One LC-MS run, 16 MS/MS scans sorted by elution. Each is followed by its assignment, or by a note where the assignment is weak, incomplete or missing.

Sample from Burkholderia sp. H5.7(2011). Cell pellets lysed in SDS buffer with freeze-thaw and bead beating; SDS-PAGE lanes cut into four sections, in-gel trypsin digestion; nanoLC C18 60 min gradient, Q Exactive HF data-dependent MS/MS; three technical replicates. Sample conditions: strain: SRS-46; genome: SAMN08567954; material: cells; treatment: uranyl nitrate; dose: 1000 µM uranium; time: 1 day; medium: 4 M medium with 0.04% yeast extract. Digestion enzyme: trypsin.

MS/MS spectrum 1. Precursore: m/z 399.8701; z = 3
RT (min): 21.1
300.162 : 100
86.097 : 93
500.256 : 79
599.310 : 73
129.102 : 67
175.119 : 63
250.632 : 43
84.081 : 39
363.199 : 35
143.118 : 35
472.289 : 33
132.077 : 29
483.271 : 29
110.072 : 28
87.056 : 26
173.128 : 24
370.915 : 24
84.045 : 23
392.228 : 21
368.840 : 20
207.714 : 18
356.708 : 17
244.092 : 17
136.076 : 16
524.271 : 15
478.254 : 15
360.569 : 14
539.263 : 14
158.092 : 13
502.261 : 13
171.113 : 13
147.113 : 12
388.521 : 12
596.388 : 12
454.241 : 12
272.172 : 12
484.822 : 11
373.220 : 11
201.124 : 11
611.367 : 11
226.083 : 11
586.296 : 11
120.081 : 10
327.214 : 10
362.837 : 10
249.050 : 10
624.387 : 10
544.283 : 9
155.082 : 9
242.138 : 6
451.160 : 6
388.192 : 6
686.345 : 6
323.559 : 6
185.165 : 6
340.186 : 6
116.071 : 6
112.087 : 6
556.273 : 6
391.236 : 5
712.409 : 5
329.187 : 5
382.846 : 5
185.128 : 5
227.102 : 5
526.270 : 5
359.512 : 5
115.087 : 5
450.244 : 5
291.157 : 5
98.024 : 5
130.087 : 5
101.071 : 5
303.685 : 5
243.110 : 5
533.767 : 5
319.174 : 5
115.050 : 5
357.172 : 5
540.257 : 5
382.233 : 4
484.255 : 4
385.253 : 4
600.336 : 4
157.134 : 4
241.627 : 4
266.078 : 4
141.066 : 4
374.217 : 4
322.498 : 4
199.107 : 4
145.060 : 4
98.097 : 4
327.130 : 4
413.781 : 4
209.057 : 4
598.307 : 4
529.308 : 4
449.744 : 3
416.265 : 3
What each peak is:
y1: 147.113
y3: 363.199
y4: 500.256
y4(2+): 250.632
y5: 599.310
y5(2+): 300.162
y6: 712.409
y6(2+): 356.708
y7(2+): 392.228
y8(2+): 449.744
y9(2+): 478.254
b2: 243.110
y1-18: 129.102
y1-17: 130.087
y2-17(2+): 116.071
y4-18(2+): 241.627
y5-18(2+): 291.157
y10-17(2+): 533.767
b2-17: 226.083
a1: 87.056
imm Q-17: 84.045
imm K-17: 84.081
imm L/I: 86.097
imm Q: 101.071
imm H: 110.072
Best candidate: NQGDALVHS[Formyl]TK
How sure: 55%
Close rivals: NQGDALVHST[Formyl]K, probability 30%
The site of the modification is ambiguous.

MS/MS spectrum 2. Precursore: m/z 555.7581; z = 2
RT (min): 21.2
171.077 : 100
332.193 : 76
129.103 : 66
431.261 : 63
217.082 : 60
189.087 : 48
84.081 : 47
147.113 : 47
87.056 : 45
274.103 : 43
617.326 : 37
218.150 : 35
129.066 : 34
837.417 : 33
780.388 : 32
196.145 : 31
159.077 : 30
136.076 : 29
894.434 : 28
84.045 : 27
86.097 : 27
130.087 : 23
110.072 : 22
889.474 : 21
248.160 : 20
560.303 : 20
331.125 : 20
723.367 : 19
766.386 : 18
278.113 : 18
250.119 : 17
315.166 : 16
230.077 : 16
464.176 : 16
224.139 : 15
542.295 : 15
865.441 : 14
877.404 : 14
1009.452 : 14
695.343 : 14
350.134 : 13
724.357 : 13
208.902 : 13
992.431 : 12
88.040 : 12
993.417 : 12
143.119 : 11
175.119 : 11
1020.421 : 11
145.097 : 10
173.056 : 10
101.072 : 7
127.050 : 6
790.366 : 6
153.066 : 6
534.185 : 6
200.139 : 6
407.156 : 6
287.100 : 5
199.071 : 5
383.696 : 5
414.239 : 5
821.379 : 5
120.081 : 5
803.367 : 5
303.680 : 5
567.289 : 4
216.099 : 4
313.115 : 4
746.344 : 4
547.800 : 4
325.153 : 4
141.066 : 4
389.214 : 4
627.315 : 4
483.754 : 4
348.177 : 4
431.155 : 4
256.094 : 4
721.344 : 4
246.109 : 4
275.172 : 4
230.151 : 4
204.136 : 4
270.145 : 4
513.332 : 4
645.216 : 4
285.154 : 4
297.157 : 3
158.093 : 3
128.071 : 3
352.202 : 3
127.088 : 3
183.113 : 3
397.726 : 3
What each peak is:
y1: 147.113
y2: 218.150
y3: 332.193
y4: 431.261
y5: 617.326
y6: 780.388
y7: 894.434
y8: 1009.452
b2: 217.082
b3: 331.125
y1-18: 129.103
y1-17: 130.087
y2-18: 200.139
y3-17: 315.166
y4-17: 414.239
y7-17: 877.404
y8-17: 992.431
b2-18: 199.071
b3-18: 313.115
a2: 189.087
int(VNA): 285.154
int(NYE[Carbamidomethyl]): 464.176
imm K-17: 84.081
imm N: 87.056
imm D: 88.040
imm Y: 136.076
Best candidate: TDNYE[Carbamidomethyl]VNAK
How sure: 50%

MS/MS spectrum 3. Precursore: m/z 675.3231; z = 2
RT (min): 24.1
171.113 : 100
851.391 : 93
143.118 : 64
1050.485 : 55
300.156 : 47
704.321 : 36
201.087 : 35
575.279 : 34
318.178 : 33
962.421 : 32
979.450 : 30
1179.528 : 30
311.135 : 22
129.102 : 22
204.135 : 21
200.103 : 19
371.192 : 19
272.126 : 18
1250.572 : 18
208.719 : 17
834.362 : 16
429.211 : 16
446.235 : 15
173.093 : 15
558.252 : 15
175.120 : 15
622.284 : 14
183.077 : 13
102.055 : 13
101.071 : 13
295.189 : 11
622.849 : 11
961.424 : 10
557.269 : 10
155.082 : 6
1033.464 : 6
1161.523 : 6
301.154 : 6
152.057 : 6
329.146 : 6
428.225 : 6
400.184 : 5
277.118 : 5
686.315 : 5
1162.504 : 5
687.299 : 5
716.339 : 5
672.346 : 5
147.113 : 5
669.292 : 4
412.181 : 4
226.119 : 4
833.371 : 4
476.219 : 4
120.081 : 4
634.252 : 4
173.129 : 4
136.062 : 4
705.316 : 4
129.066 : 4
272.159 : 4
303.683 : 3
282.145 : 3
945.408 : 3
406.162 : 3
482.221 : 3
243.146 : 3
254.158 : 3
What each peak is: none
Best candidate: no confident match

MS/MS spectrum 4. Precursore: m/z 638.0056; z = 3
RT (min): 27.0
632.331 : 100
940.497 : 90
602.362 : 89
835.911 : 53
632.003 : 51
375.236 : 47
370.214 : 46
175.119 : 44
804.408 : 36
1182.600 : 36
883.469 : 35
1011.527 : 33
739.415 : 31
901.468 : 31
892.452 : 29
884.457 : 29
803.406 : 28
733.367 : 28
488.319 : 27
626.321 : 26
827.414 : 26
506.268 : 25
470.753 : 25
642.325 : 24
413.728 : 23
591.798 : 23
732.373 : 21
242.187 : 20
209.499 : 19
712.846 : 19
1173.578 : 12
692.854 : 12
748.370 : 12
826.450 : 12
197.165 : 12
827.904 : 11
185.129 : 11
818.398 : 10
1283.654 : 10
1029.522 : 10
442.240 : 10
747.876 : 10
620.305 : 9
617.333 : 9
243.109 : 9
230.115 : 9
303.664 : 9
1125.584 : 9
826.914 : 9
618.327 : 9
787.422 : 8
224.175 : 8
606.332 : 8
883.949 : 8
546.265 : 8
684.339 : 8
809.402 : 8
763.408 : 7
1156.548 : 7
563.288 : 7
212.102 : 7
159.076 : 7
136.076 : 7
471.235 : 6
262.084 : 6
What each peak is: none
Best candidate: unassigned

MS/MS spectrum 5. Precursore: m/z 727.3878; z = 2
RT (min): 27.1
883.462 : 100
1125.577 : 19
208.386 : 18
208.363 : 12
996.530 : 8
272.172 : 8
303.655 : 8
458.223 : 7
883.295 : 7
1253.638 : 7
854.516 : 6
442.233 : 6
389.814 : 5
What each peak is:
y2: 272.172
y7: 883.462
y7(2+): 442.233
y8: 996.530
y9: 1125.577
y11: 1253.638
b5: 458.223
Best candidate: LSGAELPED[Methyl]QKPR
How sure: 20%
Close rivals: LSGAELPE[Methyl]DQKPR, probability 10%; LSGAELPEDQK[Methyl]PR, probability 5%
The site of the modification is ambiguous.

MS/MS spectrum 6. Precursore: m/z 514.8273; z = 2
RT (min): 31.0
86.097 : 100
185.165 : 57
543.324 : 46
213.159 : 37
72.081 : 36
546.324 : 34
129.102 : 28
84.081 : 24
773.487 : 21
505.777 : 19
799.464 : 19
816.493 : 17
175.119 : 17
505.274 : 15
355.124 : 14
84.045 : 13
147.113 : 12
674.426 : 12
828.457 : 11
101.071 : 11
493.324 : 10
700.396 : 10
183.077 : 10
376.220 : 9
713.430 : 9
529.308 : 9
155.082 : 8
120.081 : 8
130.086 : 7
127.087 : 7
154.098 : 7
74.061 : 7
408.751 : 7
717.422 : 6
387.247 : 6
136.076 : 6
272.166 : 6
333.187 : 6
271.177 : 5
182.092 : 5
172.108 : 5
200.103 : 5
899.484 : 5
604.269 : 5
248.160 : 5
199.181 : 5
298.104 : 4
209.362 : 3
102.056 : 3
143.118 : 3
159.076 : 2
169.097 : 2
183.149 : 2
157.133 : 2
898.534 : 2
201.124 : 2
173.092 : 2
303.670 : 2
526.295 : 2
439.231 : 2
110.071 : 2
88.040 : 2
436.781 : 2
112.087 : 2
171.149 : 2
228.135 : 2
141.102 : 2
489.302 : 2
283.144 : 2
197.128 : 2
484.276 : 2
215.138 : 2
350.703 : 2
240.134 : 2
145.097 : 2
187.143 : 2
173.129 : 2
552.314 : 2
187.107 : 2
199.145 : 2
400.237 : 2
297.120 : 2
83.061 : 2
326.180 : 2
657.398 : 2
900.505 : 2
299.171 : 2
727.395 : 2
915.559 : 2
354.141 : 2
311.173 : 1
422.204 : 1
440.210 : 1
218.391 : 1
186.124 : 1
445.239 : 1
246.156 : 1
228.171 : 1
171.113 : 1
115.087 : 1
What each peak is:
y1: 147.113
y2: 248.160
y4: 376.220
y5: 489.302
y6: 546.324
y7: 717.422
y8: 816.493
y8(2+): 408.751
y9: 915.559
b2: 213.159
y1-18: 129.102
y1-17: 130.086
y7-17: 700.396
y7-17(2+): 350.703
y8-17: 799.464
y8-17(2+): 400.237
y9-17: 898.534
a2: 185.165
int(GL-28): 143.118
int(AT-28): 145.097
int(AT-18): 155.082
int(GL): 171.113
int(VV-28): 171.149
int(AT): 173.092
int(VV): 199.145
int(GLG): 228.135
int(VK[Carbamyl]): 271.177
int(GLGA): 299.171
imm V: 72.081
imm T: 74.061
imm K-17: 84.081
imm L/I: 86.097
Best candidate: IVVK[Carbamyl]GLGATK
How sure: 90%

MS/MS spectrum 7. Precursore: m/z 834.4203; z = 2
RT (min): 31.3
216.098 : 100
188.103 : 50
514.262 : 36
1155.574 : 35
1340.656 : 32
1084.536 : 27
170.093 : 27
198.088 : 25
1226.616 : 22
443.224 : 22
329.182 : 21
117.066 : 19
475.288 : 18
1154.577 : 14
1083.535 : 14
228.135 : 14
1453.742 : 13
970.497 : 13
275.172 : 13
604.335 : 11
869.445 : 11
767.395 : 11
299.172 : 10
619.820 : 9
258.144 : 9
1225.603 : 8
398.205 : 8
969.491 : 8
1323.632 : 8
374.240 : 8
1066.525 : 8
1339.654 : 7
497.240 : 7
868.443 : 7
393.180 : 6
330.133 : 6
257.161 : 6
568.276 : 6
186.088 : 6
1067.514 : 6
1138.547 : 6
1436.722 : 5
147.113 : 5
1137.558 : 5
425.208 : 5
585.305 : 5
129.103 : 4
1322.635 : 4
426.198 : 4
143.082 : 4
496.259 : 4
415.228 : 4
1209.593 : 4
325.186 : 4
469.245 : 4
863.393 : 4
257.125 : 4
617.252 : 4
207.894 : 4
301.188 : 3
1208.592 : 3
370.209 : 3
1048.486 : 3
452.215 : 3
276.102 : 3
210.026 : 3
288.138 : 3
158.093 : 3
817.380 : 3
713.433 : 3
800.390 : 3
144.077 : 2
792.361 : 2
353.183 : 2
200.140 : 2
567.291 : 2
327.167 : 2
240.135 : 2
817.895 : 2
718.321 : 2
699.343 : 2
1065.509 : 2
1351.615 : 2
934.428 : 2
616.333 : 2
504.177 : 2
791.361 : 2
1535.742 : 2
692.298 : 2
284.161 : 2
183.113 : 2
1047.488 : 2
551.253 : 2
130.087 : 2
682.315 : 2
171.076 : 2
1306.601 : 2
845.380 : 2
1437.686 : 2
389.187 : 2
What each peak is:
y1: 147.113
y2: 275.172
y3: 374.240
y4: 475.288
y5: 604.335
y6: 767.395
y7: 868.443
y8: 969.491
y9: 1083.535
y10: 1154.577
y11: 1225.603
y12: 1339.654
b2: 216.098
b3: 329.182
b4: 443.224
b5: 514.262
b6: 585.305
b7: 699.343
b8: 800.390
y1-18: 129.103
y1-17: 130.087
y2-18: 257.161
y2-17: 258.144
y11-17: 1208.592
y12-17: 1322.635
b2-18: 198.088
b4-17: 426.198
b5-17: 497.240
b6-18: 567.291
b6-17: 568.276
b7-17: 682.315
a1: 117.066
a2: 188.103
a3: 301.188
a4: 415.228
int(AA): 143.082
int(NA-28): 158.093
int(NA): 186.088
int(LN-28): 200.140
int(LN): 228.135
int(NAA): 257.125
int(ALN): 299.172
int(ALNA): 370.209
y11-17 isotope: 1209.593
Best candidate: [Carbamidomethyl]-SALNAANTTYETVQK
How sure: 65%

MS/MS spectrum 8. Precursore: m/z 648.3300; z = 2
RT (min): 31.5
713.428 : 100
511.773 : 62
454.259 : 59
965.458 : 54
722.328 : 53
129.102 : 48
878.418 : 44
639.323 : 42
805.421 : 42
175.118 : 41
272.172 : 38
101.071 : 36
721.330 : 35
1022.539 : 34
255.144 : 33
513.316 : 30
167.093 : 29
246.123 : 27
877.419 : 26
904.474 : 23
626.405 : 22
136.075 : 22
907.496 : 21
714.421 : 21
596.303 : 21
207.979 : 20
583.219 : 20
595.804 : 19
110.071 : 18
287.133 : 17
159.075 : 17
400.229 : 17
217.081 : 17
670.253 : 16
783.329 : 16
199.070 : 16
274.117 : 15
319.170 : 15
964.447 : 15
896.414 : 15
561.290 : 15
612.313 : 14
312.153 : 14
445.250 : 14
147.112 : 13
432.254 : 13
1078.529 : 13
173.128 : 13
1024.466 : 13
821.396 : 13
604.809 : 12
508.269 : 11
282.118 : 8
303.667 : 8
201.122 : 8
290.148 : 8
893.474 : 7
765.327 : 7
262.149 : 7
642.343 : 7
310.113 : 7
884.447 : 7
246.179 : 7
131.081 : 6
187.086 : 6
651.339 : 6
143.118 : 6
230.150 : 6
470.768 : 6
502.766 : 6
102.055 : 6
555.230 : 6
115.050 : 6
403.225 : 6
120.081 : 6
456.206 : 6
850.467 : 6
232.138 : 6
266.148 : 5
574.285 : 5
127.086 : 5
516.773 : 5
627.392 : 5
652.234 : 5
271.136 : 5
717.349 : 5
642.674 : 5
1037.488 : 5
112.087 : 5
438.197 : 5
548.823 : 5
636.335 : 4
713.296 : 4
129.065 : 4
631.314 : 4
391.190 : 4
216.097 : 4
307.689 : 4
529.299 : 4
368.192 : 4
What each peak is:
y1: 175.118
y2: 272.172
y3: 400.229
y4: 513.316
y5: 626.405
y6: 713.428
y7: 907.496
y7(2+): 454.259
y8: 1022.539
y8(2+): 511.773
y9(2+): 604.809
b2: 274.117
b4: 583.219
b5: 670.253
b6: 783.329
b7: 896.414
b8: 1024.466
y2-17: 255.144
y7-18(2+): 445.250
y8-18(2+): 502.766
y9-18(2+): 595.804
y9-17(2+): 596.303
b6-18: 765.327
b7-18: 878.418
a2: 246.123
a4: 555.230
prec-18(2+): 639.323
int(SI-28): 173.128
int(SI): 201.122
int(H[Carbamidomethyl]S): 282.118
int(DH[Carbamidomethyl]): 310.113
imm Q: 101.071
imm H: 110.071
imm R-17: 112.087
Best candidate: SWDH[Carbamidomethyl]SIIQPR
How sure: 60%
Close rivals: SWDH[Carbamidomethyl]SILQPR, probability 15%
The sequence fits with Ile and with Leu.

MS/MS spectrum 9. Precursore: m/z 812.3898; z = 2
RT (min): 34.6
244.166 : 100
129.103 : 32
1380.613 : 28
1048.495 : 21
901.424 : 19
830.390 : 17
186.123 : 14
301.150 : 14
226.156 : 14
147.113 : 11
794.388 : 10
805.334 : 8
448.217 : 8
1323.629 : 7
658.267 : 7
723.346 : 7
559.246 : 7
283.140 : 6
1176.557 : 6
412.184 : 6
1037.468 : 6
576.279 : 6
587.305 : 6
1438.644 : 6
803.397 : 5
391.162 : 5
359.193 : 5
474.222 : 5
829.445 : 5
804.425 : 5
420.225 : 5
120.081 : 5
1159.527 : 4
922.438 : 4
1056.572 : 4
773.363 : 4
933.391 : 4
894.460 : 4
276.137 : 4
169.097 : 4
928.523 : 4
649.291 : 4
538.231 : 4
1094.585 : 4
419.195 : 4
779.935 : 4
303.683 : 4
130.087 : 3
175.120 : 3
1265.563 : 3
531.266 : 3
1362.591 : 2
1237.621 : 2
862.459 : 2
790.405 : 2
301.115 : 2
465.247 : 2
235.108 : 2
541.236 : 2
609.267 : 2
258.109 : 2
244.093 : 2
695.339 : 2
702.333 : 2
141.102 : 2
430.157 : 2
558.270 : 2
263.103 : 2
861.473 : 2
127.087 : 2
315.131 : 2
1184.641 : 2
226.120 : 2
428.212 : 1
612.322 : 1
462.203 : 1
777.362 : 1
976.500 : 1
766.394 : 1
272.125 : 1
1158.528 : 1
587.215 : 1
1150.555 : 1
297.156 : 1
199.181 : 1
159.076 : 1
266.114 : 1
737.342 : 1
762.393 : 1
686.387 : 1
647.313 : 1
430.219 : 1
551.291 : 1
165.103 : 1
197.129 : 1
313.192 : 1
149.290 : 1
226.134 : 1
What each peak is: none
Best candidate: unidentified

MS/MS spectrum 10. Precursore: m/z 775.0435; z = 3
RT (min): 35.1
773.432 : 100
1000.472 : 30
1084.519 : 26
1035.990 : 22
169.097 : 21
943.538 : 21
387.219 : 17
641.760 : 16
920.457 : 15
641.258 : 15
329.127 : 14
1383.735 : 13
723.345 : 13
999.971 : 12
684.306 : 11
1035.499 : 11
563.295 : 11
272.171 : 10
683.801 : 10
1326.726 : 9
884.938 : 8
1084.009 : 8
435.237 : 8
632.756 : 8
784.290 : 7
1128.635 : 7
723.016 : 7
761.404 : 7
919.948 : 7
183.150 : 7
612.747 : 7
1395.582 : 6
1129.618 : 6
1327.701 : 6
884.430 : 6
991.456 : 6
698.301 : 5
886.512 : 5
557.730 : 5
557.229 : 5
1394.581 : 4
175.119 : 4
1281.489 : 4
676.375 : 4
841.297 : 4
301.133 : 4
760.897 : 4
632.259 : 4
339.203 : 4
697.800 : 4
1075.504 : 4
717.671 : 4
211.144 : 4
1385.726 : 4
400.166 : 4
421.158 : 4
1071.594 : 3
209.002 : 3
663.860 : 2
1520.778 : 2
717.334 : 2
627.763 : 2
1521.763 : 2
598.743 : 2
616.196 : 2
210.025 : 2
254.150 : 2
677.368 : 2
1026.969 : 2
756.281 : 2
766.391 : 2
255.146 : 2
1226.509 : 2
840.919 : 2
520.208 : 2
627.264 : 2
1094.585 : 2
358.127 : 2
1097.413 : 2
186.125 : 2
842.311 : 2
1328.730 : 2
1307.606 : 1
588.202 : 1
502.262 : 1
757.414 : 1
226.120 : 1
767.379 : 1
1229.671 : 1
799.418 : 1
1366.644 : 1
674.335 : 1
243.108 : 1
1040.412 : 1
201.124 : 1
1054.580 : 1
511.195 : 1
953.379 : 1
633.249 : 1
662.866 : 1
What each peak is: none
Best candidate: no reliable match

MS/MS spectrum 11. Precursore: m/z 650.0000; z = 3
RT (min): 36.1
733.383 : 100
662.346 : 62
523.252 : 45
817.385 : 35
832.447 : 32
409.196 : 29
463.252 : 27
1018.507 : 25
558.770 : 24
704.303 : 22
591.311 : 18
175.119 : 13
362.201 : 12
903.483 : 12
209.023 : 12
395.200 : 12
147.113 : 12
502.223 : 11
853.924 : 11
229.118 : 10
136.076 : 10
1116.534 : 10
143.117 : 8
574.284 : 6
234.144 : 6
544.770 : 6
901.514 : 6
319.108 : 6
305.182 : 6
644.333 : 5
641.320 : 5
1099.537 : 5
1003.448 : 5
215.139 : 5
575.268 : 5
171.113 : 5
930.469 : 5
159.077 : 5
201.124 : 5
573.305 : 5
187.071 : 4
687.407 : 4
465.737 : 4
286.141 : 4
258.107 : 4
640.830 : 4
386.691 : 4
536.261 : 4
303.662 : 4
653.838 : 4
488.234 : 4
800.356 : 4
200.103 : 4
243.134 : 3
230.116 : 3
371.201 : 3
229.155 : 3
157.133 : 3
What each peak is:
y1: 147.113
y2: 234.144
y3: 305.182
y4: 362.201
y5: 463.252
y6: 591.311
y7: 662.346
y8: 733.383
y9: 832.447
y10: 903.483
y11: 1018.507
b2: 319.108
b5: 704.303
b6: 817.385
b6(2+): 409.196
b7: 930.469
b7(2+): 465.737
b8(2+): 523.252
b9: 1116.534
b9(2+): 558.770
y6-17: 574.284
b6-17: 800.356
int(AV-28): 143.117
int(TG): 159.077
int(AV): 171.113
int(DA): 187.071
int(AQ): 200.103
int(ID-28): 201.124
int(EL-28): 215.139
int(ID): 229.118
int(EL): 243.134
int(QE): 258.107
int(DAV): 286.141
int(NKQ): 371.201
Best candidate: [Carbamidomethyl]-M[Oxidation]NKQELIDAVAAQTGASK
How sure: 65%

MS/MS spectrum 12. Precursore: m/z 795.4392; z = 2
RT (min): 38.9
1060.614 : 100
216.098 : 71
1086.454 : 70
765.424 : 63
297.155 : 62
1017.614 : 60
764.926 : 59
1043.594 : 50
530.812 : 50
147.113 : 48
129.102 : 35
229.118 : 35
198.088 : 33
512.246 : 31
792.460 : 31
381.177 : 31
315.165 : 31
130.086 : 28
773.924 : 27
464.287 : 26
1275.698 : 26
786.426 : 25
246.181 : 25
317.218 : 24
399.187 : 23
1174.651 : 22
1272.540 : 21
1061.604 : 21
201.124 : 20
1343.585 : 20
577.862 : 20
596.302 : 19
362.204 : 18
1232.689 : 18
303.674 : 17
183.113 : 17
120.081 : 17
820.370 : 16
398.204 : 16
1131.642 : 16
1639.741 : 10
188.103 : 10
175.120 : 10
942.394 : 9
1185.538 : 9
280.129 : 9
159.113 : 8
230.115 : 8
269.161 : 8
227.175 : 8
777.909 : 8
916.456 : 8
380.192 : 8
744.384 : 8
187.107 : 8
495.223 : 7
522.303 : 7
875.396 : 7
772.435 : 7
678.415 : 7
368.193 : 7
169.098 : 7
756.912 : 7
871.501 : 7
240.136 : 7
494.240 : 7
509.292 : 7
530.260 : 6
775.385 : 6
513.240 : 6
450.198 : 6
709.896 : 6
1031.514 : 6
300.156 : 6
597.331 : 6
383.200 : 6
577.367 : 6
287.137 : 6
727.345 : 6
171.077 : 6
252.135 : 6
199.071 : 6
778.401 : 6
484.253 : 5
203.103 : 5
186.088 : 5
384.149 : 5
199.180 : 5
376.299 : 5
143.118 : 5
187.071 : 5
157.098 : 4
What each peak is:
y1: 147.113
y2: 246.181
y3: 317.218
y4: 464.287
y5: 577.367
y6: 678.415
y7: 792.460
y9: 1060.614
y9(2+): 530.812
y10: 1174.651
y11: 1275.698
b2: 216.098
b3: 315.165
b5: 530.260
y1-18: 129.102
y1-17: 130.086
y9-17: 1043.594
y9-17(2+): 522.303
b2-18: 198.088
b2-17: 199.071
b3-18: 297.155
b4-18: 398.204
b4-17: 399.187
b5-18: 512.246
a2: 188.103
prec-18(2+): 786.426
int(SV-28): 159.113
int(SV-18): 169.098
int(VT-18): 183.113
int(SV): 187.107
int(VT): 201.124
int(PK[Carbamyl]): 269.161
int(TLF): 362.204
int(NPK[Carbamyl]): 383.200
int(TNPK[Carbamyl]): 484.253
int(PK[Carbamyl]NTL): 597.331
imm F: 120.081
Best candidate: QSVTNPK[Carbamyl]NTLFAVK
How sure: 90%

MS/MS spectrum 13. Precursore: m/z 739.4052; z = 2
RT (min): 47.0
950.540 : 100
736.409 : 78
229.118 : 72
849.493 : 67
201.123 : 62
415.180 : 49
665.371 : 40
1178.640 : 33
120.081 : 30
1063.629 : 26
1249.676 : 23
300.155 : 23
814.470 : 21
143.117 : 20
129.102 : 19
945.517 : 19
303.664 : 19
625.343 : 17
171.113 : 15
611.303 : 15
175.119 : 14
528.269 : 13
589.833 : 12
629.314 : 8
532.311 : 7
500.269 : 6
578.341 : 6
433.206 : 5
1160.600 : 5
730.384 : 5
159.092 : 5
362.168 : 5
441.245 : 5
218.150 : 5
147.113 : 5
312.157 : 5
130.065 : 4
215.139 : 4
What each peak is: none
Best candidate: unassigned

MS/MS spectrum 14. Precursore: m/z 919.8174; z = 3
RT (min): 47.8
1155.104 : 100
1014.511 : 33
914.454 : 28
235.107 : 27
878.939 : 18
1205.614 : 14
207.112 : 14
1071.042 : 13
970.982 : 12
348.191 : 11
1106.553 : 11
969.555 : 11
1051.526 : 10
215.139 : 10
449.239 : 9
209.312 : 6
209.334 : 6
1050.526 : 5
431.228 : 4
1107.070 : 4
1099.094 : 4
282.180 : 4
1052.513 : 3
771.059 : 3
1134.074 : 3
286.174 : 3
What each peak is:
y9: 969.555
y16(2+): 878.939
y17(2+): 914.454
y18(2+): 970.982
y19(2+): 1014.511
y20(2+): 1071.042
y21(2+): 1106.553
y22(2+): 1155.104
y23(2+): 1205.614
b2: 235.107
b3: 348.191
b4: 449.239
b4-18: 431.228
a2: 207.112
int(LT): 215.139
int(PAL): 282.180
int(ALT): 286.174
Best candidate: YALTPALSLAGSYTYTDGRIVGQS[Formyl]PK
How sure: 30%

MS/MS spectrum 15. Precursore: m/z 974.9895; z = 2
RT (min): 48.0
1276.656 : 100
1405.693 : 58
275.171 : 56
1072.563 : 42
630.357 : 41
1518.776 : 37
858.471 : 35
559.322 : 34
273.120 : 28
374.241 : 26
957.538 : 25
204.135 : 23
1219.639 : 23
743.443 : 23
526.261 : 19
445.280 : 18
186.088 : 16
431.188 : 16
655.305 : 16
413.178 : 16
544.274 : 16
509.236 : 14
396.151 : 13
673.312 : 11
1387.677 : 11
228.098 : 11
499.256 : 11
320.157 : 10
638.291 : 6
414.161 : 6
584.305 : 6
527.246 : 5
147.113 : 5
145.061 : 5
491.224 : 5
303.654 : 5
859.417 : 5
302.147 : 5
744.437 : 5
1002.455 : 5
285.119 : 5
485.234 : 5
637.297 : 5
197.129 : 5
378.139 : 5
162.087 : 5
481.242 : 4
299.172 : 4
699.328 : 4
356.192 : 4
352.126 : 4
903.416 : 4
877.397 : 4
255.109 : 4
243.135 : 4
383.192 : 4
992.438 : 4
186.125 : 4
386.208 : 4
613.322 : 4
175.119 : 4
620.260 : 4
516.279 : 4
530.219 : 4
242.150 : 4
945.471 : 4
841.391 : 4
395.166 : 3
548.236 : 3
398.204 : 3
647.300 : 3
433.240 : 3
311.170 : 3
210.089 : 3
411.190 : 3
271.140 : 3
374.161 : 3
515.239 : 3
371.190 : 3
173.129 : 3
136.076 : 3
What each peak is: none
Best candidate: unknown

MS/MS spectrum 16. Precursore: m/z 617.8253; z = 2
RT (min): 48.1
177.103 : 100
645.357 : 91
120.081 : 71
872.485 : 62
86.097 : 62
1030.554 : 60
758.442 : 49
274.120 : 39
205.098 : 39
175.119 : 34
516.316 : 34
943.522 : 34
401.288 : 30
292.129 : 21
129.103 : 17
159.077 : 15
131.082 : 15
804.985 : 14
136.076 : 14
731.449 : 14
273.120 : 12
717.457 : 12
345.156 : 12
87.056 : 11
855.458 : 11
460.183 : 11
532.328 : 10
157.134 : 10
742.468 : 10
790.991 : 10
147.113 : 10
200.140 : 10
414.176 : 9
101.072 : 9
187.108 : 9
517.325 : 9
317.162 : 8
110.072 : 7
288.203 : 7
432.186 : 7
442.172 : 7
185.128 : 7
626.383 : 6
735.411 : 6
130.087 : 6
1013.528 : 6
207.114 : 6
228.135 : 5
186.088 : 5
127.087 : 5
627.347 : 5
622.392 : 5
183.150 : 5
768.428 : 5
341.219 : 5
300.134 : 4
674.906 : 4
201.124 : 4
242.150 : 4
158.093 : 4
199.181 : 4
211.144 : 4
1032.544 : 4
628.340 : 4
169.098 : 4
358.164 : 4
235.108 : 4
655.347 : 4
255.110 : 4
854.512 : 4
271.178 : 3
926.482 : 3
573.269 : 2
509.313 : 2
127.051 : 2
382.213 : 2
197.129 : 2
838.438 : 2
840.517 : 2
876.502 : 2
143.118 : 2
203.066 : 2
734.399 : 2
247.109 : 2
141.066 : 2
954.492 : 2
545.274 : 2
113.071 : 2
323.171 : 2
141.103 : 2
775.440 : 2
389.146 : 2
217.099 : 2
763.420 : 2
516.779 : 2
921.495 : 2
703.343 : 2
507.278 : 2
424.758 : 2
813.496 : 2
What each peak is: none
Best candidate: unassigned